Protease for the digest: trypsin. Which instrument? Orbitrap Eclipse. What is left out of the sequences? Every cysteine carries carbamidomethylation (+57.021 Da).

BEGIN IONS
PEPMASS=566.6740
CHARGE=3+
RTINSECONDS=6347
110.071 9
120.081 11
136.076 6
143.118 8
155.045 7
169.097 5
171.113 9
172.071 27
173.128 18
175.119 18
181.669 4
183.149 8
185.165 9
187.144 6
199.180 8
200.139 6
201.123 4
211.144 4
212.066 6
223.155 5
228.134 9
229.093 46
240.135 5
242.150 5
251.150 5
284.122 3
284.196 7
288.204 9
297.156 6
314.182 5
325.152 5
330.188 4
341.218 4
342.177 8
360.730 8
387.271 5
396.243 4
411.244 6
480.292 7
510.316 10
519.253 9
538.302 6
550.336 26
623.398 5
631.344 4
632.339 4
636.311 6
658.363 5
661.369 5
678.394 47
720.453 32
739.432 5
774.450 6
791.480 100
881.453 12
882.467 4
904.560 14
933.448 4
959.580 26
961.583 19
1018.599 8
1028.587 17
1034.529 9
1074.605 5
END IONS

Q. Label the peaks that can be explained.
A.
175.119	y1 +R
411.244	y3 +VH
510.316	y4 +V
623.398	y5 +I
720.453	y6 +P
360.730	y6(2+)
791.480	y7 +A
396.243	y7(2+)
959.580	y9 +PA
480.292	y9(2+)
1074.605	y10 +D
171.113	b2 +VA
284.196	b3 +L
739.432	b7
774.450	y7-17
143.118	a2
240.135	int(PAA)
284.122	int(DPA)
341.218	int(LIN)
110.071	imm H

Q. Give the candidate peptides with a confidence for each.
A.
1. VALINLDPAAPIVVHR (prob. 99%)
Another precursor seems to contribute: NGGILQYVLR, charge 2, m/z 566.83; its peaks: b2 172.071, b3 229.093, y2 288.204, b4 342.177, y3 387.271, y4 550.336, y5 678.394, y7 904.560, y8 961.583, y9 1018.599